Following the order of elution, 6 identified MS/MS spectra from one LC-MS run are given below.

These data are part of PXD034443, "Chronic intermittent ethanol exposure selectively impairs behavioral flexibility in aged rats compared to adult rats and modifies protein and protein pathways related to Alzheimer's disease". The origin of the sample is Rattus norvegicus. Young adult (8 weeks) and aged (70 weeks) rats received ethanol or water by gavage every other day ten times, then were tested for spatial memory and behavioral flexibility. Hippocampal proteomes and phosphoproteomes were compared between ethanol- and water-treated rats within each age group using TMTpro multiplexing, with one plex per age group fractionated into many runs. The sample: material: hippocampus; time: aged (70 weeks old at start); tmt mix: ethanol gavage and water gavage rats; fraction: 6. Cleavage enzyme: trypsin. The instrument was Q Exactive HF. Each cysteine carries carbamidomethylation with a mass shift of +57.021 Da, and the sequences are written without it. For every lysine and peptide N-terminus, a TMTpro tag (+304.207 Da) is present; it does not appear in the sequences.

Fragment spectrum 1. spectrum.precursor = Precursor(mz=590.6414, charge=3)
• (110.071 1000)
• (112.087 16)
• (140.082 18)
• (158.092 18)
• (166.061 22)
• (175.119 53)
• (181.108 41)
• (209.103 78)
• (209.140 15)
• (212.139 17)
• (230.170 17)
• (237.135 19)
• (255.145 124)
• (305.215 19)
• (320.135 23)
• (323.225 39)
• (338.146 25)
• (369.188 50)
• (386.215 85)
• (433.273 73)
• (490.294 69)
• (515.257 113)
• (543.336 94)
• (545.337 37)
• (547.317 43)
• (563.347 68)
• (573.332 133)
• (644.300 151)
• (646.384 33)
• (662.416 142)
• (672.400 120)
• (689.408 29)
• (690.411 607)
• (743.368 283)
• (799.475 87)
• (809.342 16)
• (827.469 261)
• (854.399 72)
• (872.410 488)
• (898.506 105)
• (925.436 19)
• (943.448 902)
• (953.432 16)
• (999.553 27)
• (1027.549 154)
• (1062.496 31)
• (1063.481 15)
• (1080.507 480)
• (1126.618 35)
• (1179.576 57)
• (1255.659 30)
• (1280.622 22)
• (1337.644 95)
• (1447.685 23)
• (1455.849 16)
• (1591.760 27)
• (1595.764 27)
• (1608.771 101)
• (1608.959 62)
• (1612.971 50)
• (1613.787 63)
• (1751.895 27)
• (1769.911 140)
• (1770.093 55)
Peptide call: QGTVHAEVEENPR
Probability correct: 99%
Molecular formula: C68[13C]7H121N21[15N]2O26 | Theoretical neutral mass: 1768.9029 Da | Error: -0.3 ppm | Matched intensity: 88% | Protein: Mitochondrial import inner membrane translocase subunit Tim21 (Timm21, Q5U2X7) | Taxon: Rattus norvegicus
Ion assignments:
• (110.071 1000) = immonium H
• (112.087 16) = immonium R-NH3
• (140.082 18) = ?
• (158.092 18) = y1-NH3
• (166.061 22) = ?
• (175.119 53) = y1
• (181.108 41) = internal HA-CO
• (209.103 78) = internal HA
• (209.140 15) = internal VH-CO
• (212.139 17) = ?
• (230.170 17) = ?
• (237.135 19) = internal VH
• (255.145 124) = y2-NH3
• (305.215 19) = whole tag
• (320.135 23) = internal HAE-H2O
• (323.225 39) = ?
• (338.146 25) = internal HAE
• (369.188 50) = y3-NH3
• (386.215 85) = y3
• (433.273 73) = b1
• (490.294 69) = b2
• (515.257 113) = y4
• (543.336 94) = ?
• (545.337 37) = ?
• (547.317 43) = ?
• (563.347 68) = a3
• (573.332 133) = b3-H2O
• (644.300 151) = y5
• (646.384 33) = ?
• (662.416 142) = a4
• (672.400 120) = b4-H2O
• (689.408 29) = ?
• (690.411 607) = b4
• (743.368 283) = y6
• (799.475 87) = a5
• (809.342 16) = ?
• (827.469 261) = b5
• (854.399 72) = y7-H2O
• (872.410 488) = y7
• (898.506 105) = b6
• (925.436 19) = y8-H2O
• (943.448 902) = y8
• (953.432 16) = ?
• (999.553 27) = a7
• (1027.549 154) = b7
• (1062.496 31) = y9-H2O
• (1063.481 15) = y9-NH3
• (1080.507 480) = y9
• (1126.618 35) = b8
• (1179.576 57) = y10
• (1255.659 30) = b9
• (1280.622 22) = y11
• (1337.644 95) = y12
• (1447.685 23) = ?
• (1455.849 16) = ?
• (1591.760 27) = ?
• (1595.764 27) = ?
• (1608.771 101) = ?
• (1608.959 62) = ?
• (1612.971 50) = ?
• (1613.787 63) = ?
• (1751.895 27) = ?
• (1769.911 140) = parent
• (1770.093 55) = ?

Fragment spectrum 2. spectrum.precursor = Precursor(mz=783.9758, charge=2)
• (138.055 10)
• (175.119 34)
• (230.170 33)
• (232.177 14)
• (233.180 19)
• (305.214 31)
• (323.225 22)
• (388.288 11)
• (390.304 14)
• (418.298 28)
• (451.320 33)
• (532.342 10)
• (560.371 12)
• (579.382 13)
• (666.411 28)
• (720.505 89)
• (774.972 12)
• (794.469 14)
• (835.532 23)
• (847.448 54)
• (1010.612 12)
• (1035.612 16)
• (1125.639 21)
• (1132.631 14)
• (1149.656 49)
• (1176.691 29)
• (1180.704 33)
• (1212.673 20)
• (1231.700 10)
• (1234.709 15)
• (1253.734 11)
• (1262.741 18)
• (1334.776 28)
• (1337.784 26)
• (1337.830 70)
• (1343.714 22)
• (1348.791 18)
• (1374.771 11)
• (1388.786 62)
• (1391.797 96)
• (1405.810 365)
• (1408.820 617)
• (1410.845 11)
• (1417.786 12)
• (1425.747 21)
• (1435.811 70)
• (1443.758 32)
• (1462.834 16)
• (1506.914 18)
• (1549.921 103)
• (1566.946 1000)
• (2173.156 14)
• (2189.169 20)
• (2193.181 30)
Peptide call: LNAEDIKR
Probability correct: 90%
Molecular formula: C56[13C]14H121N15[15N]4O20 | Theoretical neutral mass: 1565.9386 Da | Error: -1.0 ppm | Matched intensity: 40% | Protein: ATP-citrate synthase (Acly, P16638) | Taxon: Rattus norvegicus
Ion assignments:
• (138.055 10) = ?
• (175.119 34) = y1
• (230.170 33) = ?
• (232.177 14) = ?
• (233.180 19) = ?
• (305.214 31) = whole tag
• (323.225 22) = ?
• (388.288 11) = ?
• (390.304 14) = a1
• (418.298 28) = b1
• (451.320 33) = ?
• (532.342 10) = b2
• (560.371 12) = ?
• (579.382 13) = ?
• (666.411 28) = ?
• (720.505 89) = y3
• (774.972 12) = parent-H2O 2+
• (794.469 14) = ?
• (835.532 23) = y4
• (847.448 54) = b5
• (1010.612 12) = ?
• (1035.612 16) = y6
• (1125.639 21) = ?
• (1132.631 14) = y7-NH3
• (1149.656 49) = y7
• (1176.691 29) = ?
• (1180.704 33) = ?
• (1212.673 20) = ?
• (1231.700 10) = ?
• (1234.709 15) = ?
• (1253.734 11) = ?
• (1262.741 18) = ?
• (1334.776 28) = ?
• (1337.784 26) = ?
• (1337.830 70) = ?
• (1343.714 22) = ?
• (1348.791 18) = ?
• (1374.771 11) = ?
• (1388.786 62) = ?
• (1391.797 96) = ?
• (1405.810 365) = ?
• (1408.820 617) = ?
• (1410.845 11) = ?
• (1417.786 12) = ?
• (1425.747 21) = ?
• (1435.811 70) = ?
• (1443.758 32) = ?
• (1462.834 16) = ?
• (1506.914 18) = ?
• (1549.921 103) = ?
• (1566.946 1000) = parent
• (2173.156 14) = ?
• (2189.169 20) = ?
• (2193.181 30) = ?
Likely interfering peptide: KGTDDSMTLQSQK, 3+, precursor 784.44. Ions: y1 451.320, y2 579.382, y3 666.411, y4 794.469, b4 1010.612, b5 1125.639, b6 1212.673, b7 1343.714

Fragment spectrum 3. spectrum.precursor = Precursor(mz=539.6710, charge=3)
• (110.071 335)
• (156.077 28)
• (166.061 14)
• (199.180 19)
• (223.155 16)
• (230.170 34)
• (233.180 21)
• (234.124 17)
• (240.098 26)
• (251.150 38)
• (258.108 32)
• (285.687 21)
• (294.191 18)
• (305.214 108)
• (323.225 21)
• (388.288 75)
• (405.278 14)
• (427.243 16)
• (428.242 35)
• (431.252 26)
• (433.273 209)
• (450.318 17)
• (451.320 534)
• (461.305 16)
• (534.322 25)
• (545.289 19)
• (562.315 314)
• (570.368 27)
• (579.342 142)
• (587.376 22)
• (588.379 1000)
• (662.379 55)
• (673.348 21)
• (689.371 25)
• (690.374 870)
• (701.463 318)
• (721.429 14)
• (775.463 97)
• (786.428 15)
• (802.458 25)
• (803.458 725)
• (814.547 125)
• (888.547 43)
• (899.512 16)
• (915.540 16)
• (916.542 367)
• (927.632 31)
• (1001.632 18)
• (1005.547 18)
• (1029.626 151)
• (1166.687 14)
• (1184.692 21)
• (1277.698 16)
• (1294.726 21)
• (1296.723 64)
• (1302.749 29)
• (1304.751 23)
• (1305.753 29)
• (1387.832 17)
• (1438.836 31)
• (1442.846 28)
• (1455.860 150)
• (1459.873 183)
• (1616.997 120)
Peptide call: QEQLLLHK
Probability correct: 99%
Molecular formula: C61[13C]14H127N15[15N]4O19 | Theoretical neutral mass: 1615.9907 Da | Error: +0.3 ppm | Matched intensity: 82%
Ion assignments:
• (110.071 335) = immonium H
• (156.077 28) = ?
• (166.061 14) = ?
• (199.180 19) = ?
• (223.155 16) = internal LH-CO
• (230.170 34) = ?
• (233.180 21) = ?
• (234.124 17) = ?
• (240.098 26) = internal EQ-H2O
• (251.150 38) = internal LH
• (258.108 32) = internal EQ
• (285.687 21) = ?
• (294.191 18) = ?
• (305.214 108) = whole tag
• (323.225 21) = ?
• (388.288 75) = ?
• (405.278 14) = a1
• (427.243 16) = ?
• (428.242 35) = ?
• (431.252 26) = ?
• (433.273 209) = b1
• (450.318 17) = ?
• (451.320 534) = y1
• (461.305 16) = ?
• (534.322 25) = a2
• (545.289 19) = b2-NH3
• (562.315 314) = b2
• (570.368 27) = y2-H2O
• (579.342 142) = ?
• (587.376 22) = ?
• (588.379 1000) = y2
• (662.379 55) = a3
• (673.348 21) = b3-NH3
• (689.371 25) = ?
• (690.374 870) = b3
• (701.463 318) = y3
• (721.429 14) = ?
• (775.463 97) = a4
• (786.428 15) = b4-NH3
• (802.458 25) = ?
• (803.458 725) = b4
• (814.547 125) = y4
• (888.547 43) = a5
• (899.512 16) = b5-NH3
• (915.540 16) = ?
• (916.542 367) = b5
• (927.632 31) = y5
• (1001.632 18) = a6
• (1005.547 18) = ?
• (1029.626 151) = b6
• (1166.687 14) = b7
• (1184.692 21) = ?
• (1277.698 16) = ?
• (1294.726 21) = ?
• (1296.723 64) = ?
• (1302.749 29) = ?
• (1304.751 23) = ?
• (1305.753 29) = ?
• (1387.832 17) = ?
• (1438.836 31) = ?
• (1442.846 28) = ?
• (1455.860 150) = ?
• (1459.873 183) = ?
• (1616.997 120) = parent

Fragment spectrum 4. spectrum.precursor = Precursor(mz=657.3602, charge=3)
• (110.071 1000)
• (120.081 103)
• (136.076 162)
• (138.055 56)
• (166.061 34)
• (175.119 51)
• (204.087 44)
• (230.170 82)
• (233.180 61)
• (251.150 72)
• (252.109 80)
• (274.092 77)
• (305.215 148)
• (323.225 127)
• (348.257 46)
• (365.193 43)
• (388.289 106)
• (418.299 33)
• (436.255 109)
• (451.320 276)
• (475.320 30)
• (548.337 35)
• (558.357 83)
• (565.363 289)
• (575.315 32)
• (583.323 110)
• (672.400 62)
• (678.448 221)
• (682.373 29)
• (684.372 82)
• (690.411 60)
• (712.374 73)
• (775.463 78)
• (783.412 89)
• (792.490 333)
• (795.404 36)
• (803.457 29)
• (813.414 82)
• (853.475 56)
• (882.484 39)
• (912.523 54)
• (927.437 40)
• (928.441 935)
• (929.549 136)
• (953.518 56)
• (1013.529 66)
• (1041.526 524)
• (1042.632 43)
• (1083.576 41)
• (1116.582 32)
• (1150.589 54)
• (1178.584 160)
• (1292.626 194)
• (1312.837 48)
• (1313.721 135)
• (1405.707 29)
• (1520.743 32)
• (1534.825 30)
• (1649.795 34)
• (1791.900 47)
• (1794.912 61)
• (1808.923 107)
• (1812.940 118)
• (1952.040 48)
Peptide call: MFTEDLHNLNK
Probability correct: 99%
Molecular formula: C75[13C]14H142N18[15N]4O25S | Theoretical neutral mass: 1969.0588 Da | Error: -0.0 ppm | Matched intensity: 70% | Protein: Large ribosomal subunit protein mL51 (Mrpl51, A0ABK0LVP0) | Taxon: Rattus norvegicus
Ion assignments:
• (110.071 1000) = immonium H
• (120.081 103) = immonium F
• (136.076 162) = ?
• (138.055 56) = ?
• (166.061 34) = ?
• (175.119 51) = ?
• (204.087 44) = ?
• (230.170 82) = ?
• (233.180 61) = ?
• (251.150 72) = internal LH
• (252.109 80) = internal HN
• (274.092 77) = ?
• (305.215 148) = whole tag
• (323.225 127) = ?
• (348.257 46) = ?
• (365.193 43) = internal LHN
• (388.289 106) = ?
• (418.299 33) = ?
• (436.255 109) = b1
• (451.320 276) = y1
• (475.320 30) = ?
• (548.337 35) = y2-NH3
• (558.357 83) = ?
• (565.363 289) = y2
• (575.315 32) = ?
• (583.323 110) = b2
• (672.400 62) = ?
• (678.448 221) = y3
• (682.373 29) = ?
• (684.372 82) = b3
• (690.411 60) = ?
• (712.374 73) = ?
• (775.463 78) = y4-NH3
• (783.412 89) = ?
• (792.490 333) = y4
• (795.404 36) = b4-H2O
• (803.457 29) = ?
• (813.414 82) = b4
• (853.475 56) = ?
• (882.484 39) = ?
• (912.523 54) = y5-NH3
• (927.437 40) = ?
• (928.441 935) = b5
• (929.549 136) = y5
• (953.518 56) = ?
• (1013.529 66) = a6
• (1041.526 524) = b6
• (1042.632 43) = y6
• (1083.576 41) = ?
• (1116.582 32) = ?
• (1150.589 54) = a7
• (1178.584 160) = b7
• (1292.626 194) = b8
• (1312.837 48) = ?
• (1313.721 135) = ?
• (1405.707 29) = b9
• (1520.743 32) = ?
• (1534.825 30) = y10
• (1649.795 34) = ?
• (1791.900 47) = ?
• (1794.912 61) = ?
• (1808.923 107) = ?
• (1812.940 118) = ?
• (1952.040 48) = ?

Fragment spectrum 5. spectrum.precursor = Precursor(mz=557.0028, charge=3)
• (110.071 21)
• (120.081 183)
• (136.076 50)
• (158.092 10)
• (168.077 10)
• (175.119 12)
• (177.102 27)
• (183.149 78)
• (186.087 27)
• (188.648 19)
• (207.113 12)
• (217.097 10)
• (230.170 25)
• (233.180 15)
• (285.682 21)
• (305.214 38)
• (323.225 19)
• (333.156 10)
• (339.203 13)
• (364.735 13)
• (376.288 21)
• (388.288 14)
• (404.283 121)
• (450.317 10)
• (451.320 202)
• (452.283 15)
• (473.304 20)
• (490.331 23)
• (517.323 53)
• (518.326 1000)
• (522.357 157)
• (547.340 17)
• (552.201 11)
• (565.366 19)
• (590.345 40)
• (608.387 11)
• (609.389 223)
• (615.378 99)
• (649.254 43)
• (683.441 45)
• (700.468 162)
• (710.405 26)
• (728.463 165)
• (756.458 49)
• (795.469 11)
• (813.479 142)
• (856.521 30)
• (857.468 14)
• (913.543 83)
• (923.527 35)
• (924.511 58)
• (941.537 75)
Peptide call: VNPIQGFSAK
Probability correct: 99%
Molecular formula: C64[13C]14H127N15[15N]4O20 | Theoretical neutral mass: 1667.9856 Da | Error: +0.6 ppm | Matched intensity: 81%
Ion assignments:
• (110.071 21) = ?
• (120.081 183) = immonium F
• (136.076 50) = ?
• (158.092 10) = internal QG-CO
• (168.077 10) = ?
• (175.119 12) = ?
• (177.102 27) = ?
• (183.149 78) = ?
• (186.087 27) = internal QG
• (188.648 19) = ?
• (207.113 12) = ?
• (217.097 10) = ?
• (230.170 25) = ?
• (233.180 15) = ?
• (285.682 21) = ?
• (305.214 38) = whole tag
• (323.225 19) = ?
• (333.156 10) = internal QGF
• (339.203 13) = internal PIQ
• (364.735 13) = ?
• (376.288 21) = a1
• (388.288 14) = ?
• (404.283 121) = b1
• (450.317 10) = ?
• (451.320 202) = y1
• (452.283 15) = ?
• (473.304 20) = ?
• (490.331 23) = a2
• (517.323 53) = ?
• (518.326 1000) = b2
• (522.357 157) = y2
• (547.340 17) = ?
• (552.201 11) = ?
• (565.366 19) = ?
• (590.345 40) = ?
• (608.387 11) = ?
• (609.389 223) = y3
• (615.378 99) = b3
• (649.254 43) = ?
• (683.441 45) = ?
• (700.468 162) = a4
• (710.405 26) = ?
• (728.463 165) = b4
• (756.458 49) = y4
• (795.469 11) = y5-H2O
• (813.479 142) = y5
• (856.521 30) = b5
• (857.468 14) = ?
• (913.543 83) = b6
• (923.527 35) = y6-H2O
• (924.511 58) = y6-NH3
• (941.537 75) = y6

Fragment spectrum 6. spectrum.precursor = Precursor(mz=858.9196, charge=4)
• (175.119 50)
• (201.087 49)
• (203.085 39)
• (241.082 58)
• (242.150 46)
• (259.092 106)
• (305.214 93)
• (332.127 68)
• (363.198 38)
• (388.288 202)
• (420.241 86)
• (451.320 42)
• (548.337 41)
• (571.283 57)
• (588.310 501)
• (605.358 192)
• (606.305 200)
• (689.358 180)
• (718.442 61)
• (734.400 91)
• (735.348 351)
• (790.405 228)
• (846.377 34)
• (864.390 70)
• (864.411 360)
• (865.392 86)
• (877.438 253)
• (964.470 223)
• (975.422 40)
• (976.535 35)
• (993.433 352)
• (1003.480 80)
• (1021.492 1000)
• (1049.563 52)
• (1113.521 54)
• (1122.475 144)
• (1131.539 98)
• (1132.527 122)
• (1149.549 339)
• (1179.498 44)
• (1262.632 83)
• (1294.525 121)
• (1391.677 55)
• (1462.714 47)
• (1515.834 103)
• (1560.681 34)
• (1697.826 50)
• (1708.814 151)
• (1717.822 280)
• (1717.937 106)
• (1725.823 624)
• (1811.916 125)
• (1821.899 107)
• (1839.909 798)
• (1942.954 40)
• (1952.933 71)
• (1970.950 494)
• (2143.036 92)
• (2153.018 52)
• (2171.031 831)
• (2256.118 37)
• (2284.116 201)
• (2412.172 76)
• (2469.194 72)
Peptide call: DGEEEEEGDKIMAELQGSSTTPQTSR
Probability correct: 99%
Molecular formula: C128[13C]14H232N34[15N]4O57S | Theoretical neutral mass: 3431.6495 Da | Error: -0.1 ppm | Matched intensity: 81% | Protein: Enhancer trap locus 4 (Etl4, A0A8I6A455) | Taxon: Rattus norvegicus
Ion assignments:
• (175.119 50) = y1
• (201.087 49) = internal AE
• (203.085 39) = internal MA
• (241.082 58) = internal EE-H2O
• (242.150 46) = internal LQ
• (259.092 106) = internal EE
• (305.214 93) = whole tag
• (332.127 68) = internal MAE
• (363.198 38) = y3
• (388.288 202) = ?
• (420.241 86) = b1
• (451.320 42) = ?
• (548.337 41) = internal DK
• (571.283 57) = y5-NH3
• (588.310 501) = y5
• (605.358 192) = internal GDK
• (606.305 200) = b3
• (689.358 180) = y6
• (718.442 61) = internal GDKI
• (734.400 91) = internal EGDK
• (735.348 351) = b4
• (790.405 228) = y7
• (846.377 34) = b5-H2O
• (864.390 70) = b5
• (864.411 360) = ?
• (865.392 86) = ?
• (877.438 253) = y8
• (964.470 223) = y9
• (975.422 40) = b6-H2O
• (976.535 35) = ?
• (993.433 352) = b6
• (1003.480 80) = y10-H2O
• (1021.492 1000) = y10
• (1049.563 52) = ?
• (1113.521 54) = ?
• (1122.475 144) = b7
• (1131.539 98) = y11-H2O
• (1132.527 122) = y11-NH3
• (1149.549 339) = y11
• (1179.498 44) = b8
• (1262.632 83) = y12
• (1294.525 121) = b9
• (1391.677 55) = y13
• (1462.714 47) = y14
• (1515.834 103) = ?
• (1560.681 34) = ?
• (1697.826 50) = ?
• (1708.814 151) = b10-H2O
• (1717.822 280) = ?
• (1717.937 106) = ?
• (1725.823 624) = ?
• (1811.916 125) = a11
• (1821.899 107) = b11-H2O
• (1839.909 798) = b11
• (1942.954 40) = a12
• (1952.933 71) = b12-H2O
• (1970.950 494) = b12
• (2143.036 92) = a14
• (2153.018 52) = b14-H2O
• (2171.031 831) = b14
• (2256.118 37) = a15
• (2284.116 201) = b15
• (2412.172 76) = b16
• (2469.194 72) = b17